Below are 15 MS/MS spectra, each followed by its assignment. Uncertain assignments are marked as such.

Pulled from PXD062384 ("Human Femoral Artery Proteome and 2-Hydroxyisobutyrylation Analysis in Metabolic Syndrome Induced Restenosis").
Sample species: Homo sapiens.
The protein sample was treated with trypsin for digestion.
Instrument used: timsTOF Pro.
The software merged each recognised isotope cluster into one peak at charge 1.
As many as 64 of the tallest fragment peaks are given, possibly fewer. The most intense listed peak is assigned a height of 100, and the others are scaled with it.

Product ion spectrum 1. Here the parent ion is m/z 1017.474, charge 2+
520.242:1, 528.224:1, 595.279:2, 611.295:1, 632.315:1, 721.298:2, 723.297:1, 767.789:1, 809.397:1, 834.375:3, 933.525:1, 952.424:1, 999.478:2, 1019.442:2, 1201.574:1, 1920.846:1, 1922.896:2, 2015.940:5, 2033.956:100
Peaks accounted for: 721.298 y6 | 834.375 y7 | 1920.846 y17 | 952.424 y17-NH3(2+) | 611.295 b6-H2O
Peptide call: IHSGSFQSQVELSN(+0.98)DQEK
Confidence: unlikely
Not ruled out: IHSGSFQSQVELSNDQ(+0.98)EK, unlikely

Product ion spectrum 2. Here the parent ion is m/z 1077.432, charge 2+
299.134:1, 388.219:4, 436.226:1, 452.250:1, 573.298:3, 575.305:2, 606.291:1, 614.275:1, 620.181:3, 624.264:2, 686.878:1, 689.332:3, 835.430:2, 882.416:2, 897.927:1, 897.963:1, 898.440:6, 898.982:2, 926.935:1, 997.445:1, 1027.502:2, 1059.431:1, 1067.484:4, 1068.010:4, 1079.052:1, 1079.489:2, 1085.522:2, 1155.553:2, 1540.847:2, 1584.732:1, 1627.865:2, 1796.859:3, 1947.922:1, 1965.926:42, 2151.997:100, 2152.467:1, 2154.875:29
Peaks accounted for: 575.305 y5 | 620.181 b5
Peptide call: PC(+57.02)SC(+57.02)DPSGSIDEC(+57.02)NIETGR
Confidence: possible
Not ruled out: none in contention

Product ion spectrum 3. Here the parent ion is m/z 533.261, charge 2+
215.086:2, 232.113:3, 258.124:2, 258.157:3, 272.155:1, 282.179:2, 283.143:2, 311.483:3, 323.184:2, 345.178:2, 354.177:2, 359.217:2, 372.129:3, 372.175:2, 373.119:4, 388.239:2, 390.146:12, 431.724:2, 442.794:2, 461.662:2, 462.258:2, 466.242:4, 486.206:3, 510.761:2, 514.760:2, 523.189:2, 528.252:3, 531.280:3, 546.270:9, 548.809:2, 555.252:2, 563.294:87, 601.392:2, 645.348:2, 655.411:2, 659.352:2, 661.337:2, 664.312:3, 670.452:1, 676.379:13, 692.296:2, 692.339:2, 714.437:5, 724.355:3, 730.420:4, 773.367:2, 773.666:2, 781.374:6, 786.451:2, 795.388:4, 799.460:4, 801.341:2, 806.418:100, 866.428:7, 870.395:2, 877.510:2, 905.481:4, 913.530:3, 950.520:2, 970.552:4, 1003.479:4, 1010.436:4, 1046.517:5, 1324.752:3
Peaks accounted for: -
Peptide call: unknown

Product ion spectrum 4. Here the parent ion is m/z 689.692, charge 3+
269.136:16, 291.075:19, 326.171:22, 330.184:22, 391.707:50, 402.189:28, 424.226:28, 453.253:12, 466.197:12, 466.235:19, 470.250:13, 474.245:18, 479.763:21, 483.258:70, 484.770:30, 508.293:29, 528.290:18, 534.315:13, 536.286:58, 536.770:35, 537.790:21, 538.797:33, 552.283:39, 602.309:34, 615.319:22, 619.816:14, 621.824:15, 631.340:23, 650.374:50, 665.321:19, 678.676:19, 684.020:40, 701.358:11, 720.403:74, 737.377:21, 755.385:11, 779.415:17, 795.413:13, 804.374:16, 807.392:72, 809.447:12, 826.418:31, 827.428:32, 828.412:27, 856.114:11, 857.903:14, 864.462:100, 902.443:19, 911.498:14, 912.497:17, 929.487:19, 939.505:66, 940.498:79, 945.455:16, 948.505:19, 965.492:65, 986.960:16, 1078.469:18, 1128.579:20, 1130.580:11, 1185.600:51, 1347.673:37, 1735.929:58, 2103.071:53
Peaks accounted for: 536.286 y4 | 720.403 y6 | 864.462 y8 | 965.492 y9 | 483.258 y9(2+) | 1128.579 y10 | 755.385 b7 | 826.418 b8 | 939.505 b9 | 470.250 b9(2+) | 602.309 b11(2+) | 1347.673 b13 | 424.226 y8-NH3(2+) | 474.245 y9-H2O(2+) | 269.136 b2-NH3 | 737.377 b7-H2O | 1185.600 b11-H2O | 621.824 b12-H2O(2+) | 665.321 b13-H2O(2+) | 684.020 prec-NH3(3+) | 326.171 PLD internal | 827.428 b8 isotope
Peptide call: (+26.02)-MKPLDGSALYTGSALDFVR
Confidence: unlikely
Not ruled out: none in contention

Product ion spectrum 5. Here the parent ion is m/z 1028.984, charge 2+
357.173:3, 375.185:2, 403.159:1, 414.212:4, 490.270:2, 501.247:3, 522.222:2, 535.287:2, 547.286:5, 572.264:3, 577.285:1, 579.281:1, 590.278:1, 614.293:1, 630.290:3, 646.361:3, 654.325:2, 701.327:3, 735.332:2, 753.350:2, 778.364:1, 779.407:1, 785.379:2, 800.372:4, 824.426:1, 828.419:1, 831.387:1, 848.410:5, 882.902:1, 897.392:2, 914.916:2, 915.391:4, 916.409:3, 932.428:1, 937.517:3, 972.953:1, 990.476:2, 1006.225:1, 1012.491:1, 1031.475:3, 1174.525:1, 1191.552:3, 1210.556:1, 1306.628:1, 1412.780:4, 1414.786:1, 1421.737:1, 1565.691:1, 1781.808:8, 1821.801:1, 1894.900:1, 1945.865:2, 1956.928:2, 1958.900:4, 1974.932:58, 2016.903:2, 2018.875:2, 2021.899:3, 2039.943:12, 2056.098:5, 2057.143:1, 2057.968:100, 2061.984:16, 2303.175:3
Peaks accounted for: 614.293 y5 | 800.372 y6 | 915.391 y7 | 1191.552 y9 | 375.185 b4 | 590.278 b6 | 753.350 b7 | 897.392 y7-H2O | 1174.525 y9-NH3 | 357.173 b4-H2O | 572.264 b6-H2O | 735.332 b7-H2O | 848.410 b8-H2O
Peptide call: SSLSQSYLYIDWTDNHK
Confidence: probable
Not ruled out: none in contention
Calculated monoisotopic mass: 2055.9538 Da; Protein: Complement C5 (C5, P01031); Species: Homo sapiens

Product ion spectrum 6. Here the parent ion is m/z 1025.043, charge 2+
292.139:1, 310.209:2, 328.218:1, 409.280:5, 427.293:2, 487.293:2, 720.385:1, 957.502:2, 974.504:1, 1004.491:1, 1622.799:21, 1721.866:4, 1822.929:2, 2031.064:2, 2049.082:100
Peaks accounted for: 487.293 y4 | 974.504 y8 | 1622.799 y14 | 1721.866 y15 | 1822.929 y16 | 328.218 b3 | 427.293 b4 | 310.209 b3-H2O | 409.280 b4-H2O | 2049.082 prec | 292.139 PGH internal
Peptide call: ILTVPGHLDEMQLDIQAR
Confidence: probable
Not ruled out: none in contention
Calculated monoisotopic mass: 2048.0725 Da

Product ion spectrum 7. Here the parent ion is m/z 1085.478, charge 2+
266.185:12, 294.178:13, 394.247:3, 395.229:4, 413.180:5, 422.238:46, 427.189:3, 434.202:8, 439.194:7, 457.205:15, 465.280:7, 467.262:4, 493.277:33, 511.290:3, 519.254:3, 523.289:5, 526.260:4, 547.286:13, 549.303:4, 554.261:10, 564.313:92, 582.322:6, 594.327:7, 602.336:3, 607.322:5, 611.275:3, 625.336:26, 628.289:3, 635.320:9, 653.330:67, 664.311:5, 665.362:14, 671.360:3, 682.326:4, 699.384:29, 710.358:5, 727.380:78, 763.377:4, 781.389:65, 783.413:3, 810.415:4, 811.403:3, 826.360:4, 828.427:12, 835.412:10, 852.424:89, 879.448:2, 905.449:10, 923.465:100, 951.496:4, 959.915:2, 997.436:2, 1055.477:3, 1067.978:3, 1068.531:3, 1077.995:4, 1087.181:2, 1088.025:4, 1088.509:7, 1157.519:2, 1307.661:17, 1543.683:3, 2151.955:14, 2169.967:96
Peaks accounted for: -
Peptide call: unknown

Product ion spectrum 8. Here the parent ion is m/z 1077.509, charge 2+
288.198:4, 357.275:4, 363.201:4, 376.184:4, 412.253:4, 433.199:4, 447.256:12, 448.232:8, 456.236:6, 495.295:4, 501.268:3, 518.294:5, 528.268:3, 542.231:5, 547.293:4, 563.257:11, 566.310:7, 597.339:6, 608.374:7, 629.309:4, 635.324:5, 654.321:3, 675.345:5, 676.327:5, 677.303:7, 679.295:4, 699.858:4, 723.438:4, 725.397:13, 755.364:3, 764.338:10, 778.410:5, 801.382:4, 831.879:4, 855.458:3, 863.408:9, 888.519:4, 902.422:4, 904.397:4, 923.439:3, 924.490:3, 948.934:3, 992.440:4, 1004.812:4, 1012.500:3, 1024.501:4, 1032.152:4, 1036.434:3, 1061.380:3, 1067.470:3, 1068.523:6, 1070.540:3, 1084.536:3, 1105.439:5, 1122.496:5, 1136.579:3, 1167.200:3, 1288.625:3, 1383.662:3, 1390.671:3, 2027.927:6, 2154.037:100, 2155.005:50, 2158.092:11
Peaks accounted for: 288.198 y2 | 448.232 y3 | 563.257 y4 | 677.303 y5 | 764.338 y6 | 863.408 y7 | 992.440 y8 | 376.184 b3 | 675.345 b6 | 1390.671 b13 | 831.879 y15-NH3(2+) | 801.382 b8-H2O | 902.422 b9-H2O
Peptide call: LFDVAEGSTLEEVSNN(+0.98)C(+57.02)IR
Confidence: probable
Not ruled out: none in contention
Calculated monoisotopic mass: 2152.9947 Da; Protein: cGMP-specific 3',5'-cyclic phosphodiesterase (PDE5A, O76074); Species: Homo sapiens

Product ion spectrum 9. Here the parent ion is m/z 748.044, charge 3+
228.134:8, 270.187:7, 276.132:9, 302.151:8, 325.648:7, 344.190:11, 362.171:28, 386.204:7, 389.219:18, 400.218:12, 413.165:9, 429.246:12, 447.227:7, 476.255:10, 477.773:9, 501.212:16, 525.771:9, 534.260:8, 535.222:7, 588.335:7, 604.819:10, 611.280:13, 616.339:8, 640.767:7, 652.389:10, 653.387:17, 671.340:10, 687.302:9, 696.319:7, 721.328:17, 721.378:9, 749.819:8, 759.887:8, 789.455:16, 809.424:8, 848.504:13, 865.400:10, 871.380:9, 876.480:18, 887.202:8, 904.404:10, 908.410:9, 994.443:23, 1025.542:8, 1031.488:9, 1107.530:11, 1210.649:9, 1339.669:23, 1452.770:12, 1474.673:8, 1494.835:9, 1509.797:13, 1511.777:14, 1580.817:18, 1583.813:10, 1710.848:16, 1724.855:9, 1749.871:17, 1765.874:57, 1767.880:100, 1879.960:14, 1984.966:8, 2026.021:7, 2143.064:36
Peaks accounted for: 652.389 y5 | 789.455 y6 | 876.480 y7 | 604.819 y10(2+) | 1339.669 y11 | 1580.817 y14 | 1879.960 y17 | 362.171 b3 | 302.151 GIM internal | 447.227 FLGE internal | 653.387 y5 isotope
Peptide call: VDFLGEAGIMGQFSHHNIIR with an M+1 precursor
Confidence: likely
Not ruled out: none in contention

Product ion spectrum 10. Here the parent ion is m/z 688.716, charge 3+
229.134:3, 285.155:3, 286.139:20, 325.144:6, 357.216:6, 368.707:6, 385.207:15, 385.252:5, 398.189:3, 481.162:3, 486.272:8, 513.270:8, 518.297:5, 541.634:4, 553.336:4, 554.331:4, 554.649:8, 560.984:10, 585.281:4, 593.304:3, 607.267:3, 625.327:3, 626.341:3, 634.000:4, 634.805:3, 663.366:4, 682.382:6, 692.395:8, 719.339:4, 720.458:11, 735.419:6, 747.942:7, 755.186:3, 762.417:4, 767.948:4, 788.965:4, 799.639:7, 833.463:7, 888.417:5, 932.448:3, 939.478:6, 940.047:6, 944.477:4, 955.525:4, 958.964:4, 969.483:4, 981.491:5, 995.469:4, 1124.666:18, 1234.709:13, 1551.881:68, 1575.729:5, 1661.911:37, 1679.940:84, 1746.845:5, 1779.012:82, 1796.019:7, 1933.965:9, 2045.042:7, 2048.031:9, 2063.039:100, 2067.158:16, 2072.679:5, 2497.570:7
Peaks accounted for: 385.252 y3 | 720.458 y6 | 1124.666 y10 | 747.942 y13(2+) | 1551.881 y14 | 1679.940 y15 | 1779.012 y16 | 286.139 b3 | 385.207 b4 | 513.270 b5 | 554.331 y10-NH3(2+) | 682.382 y12-H2O(2+) | 1661.911 y15-H2O | 357.216 a4 | 285.155 VQG internal
Peptide call: N(+0.98)AVVQGLEQPHGLVVHPLR
Confidence: possible
Not ruled out: none in contention

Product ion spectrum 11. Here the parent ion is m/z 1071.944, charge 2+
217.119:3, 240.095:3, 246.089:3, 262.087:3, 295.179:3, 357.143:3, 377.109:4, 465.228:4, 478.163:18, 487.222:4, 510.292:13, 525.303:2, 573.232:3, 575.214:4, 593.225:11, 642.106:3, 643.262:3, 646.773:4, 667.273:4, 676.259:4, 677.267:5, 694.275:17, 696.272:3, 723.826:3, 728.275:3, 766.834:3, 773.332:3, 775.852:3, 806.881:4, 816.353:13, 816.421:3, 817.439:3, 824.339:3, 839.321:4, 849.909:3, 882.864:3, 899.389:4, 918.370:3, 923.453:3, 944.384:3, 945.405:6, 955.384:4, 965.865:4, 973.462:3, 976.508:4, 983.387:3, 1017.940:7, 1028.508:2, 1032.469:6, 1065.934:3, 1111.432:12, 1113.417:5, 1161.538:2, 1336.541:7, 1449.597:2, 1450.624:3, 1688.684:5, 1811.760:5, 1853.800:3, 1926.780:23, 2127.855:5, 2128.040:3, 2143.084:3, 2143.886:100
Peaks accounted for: 217.119 y2 | 593.225 y5 | 694.275 y6 | 1032.469 y9 | 667.273 b6 | 1111.432 b9 | 1336.541 b11 | 775.852 b13(2+) | 1811.760 b15 | 1926.780 b16 | 575.214 y5-H2O | 676.259 y6-H2O | 766.834 b13-H2O(2+) | 955.384 b16-NH3(2+) | 478.163 TC(+57.02)TD internal
Peptide call: C(+57.02)QPSGHWEEPQITC(+57.02)TDPT
Confidence: probable
Not ruled out: none in contention
Calculated monoisotopic mass: 2141.8783 Da; Protein: Aggrecan core protein (ACAN, P16112); Species: Homo sapiens

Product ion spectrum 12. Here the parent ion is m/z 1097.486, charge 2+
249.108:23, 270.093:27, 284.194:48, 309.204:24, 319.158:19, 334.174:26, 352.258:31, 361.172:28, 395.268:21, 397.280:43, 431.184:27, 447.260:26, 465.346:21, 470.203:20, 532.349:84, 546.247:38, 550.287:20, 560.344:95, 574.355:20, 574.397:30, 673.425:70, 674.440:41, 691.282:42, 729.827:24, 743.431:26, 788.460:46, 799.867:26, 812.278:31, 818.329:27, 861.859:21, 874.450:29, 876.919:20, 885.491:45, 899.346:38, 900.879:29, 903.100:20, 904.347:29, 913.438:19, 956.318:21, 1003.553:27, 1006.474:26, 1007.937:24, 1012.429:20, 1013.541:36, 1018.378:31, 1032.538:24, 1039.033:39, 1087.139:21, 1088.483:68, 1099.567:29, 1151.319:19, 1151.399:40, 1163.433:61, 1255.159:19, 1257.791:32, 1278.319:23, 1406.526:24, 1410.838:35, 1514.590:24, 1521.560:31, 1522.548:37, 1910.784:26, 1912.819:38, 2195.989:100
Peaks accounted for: 546.247 y4 | 1163.433 y9 | 1406.526 y11 | 1521.560 y12 | 899.346 y14(2+) | 1910.784 y15 | 1012.429 y16(2+) | 284.194 b3 | 397.280 b4 | 560.344 b5 | 673.425 b6 | 788.460 b7 | 1013.541 b9-H2O | 532.349 a5 | 1088.483 prec-H2O(2+)
Peptide call: VALLYLDNEEEEN(+0.98)DGHWF
Confidence: possible
Not ruled out: VALLYLDN(+0.98)EEEENDGHWF, unlikely

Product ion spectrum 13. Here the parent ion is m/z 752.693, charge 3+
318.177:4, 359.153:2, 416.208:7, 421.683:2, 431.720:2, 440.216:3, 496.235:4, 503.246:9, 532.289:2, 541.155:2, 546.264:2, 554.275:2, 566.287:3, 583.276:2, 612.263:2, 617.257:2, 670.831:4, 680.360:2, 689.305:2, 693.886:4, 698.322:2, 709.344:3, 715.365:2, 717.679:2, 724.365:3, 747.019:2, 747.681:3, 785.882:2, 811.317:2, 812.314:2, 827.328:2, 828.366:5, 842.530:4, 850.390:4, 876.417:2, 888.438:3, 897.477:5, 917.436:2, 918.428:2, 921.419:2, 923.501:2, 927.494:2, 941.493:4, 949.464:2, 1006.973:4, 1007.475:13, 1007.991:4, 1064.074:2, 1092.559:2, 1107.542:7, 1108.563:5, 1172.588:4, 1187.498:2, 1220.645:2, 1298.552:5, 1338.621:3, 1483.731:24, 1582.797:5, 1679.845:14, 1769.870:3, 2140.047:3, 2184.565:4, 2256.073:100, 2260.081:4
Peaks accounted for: 416.208 y4 | 503.246 y5 | 689.305 y7 | 917.436 y9 | 583.276 y11(2+) | 1769.870 y16 | 949.464 y17(2+) | 1006.973 y18(2+) | 359.153 b3 | 850.390 b7 | 546.264 b9(2+) | 876.417 y16-H2O(2+) | 747.019 prec-NH3(3+) | 2256.073 prec
Peptide call: DKDQEVLLQTFLDDASPGDK, carrying a sodium ion in place of a proton (+21.982 Da) at an undetermined site
Confidence: possible
Not ruled out: none in contention

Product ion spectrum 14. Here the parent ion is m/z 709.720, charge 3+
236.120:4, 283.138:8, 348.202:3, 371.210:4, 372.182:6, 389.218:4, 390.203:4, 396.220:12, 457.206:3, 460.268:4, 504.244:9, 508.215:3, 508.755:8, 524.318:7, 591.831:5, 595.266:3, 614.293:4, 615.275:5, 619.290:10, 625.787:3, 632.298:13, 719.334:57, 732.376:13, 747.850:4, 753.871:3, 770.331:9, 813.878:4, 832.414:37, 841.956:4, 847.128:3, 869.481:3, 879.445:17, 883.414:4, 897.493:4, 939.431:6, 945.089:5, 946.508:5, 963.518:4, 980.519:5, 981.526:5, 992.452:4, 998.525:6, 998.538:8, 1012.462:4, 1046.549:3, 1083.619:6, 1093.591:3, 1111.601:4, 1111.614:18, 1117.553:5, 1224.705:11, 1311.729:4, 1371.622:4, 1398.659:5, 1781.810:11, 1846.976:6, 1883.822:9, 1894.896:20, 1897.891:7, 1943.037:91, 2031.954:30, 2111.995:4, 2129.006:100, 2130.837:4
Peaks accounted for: 389.218 y4 | 504.244 y5 | 632.298 y6 | 719.334 y7 | 832.414 y8 | 1046.549 y10 | 1943.037 y18 | 591.831 b11(2+) | 372.182 y4-NH3 | 615.275 y6-NH3 | 963.518 y18-NH3(2+) | 524.318 PGQLK internal
Peptide call: ALPGQLKPFETLLSQN(+0.98)QGGK
Confidence: likely
Not ruled out: ALPGQLKPFETLLSQNQ(+0.98)GGK, unlikely
Protein: Glutathione S-transferase P (GSTP1, P09211); Species: Homo sapiens

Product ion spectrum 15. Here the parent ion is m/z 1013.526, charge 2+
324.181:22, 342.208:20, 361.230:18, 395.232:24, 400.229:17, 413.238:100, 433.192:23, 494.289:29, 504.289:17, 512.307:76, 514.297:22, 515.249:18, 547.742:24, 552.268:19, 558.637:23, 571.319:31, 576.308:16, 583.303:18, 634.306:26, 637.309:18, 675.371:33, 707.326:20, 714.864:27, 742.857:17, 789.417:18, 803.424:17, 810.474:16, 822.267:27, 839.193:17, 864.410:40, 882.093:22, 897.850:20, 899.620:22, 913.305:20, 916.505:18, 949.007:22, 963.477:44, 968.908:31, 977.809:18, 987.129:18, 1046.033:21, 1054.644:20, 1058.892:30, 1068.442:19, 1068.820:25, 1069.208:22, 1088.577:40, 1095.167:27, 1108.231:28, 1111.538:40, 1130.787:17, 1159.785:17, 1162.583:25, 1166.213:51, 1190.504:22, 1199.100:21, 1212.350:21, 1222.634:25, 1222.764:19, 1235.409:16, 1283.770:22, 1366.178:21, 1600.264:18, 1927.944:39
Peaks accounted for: -
Peptide call: no confident match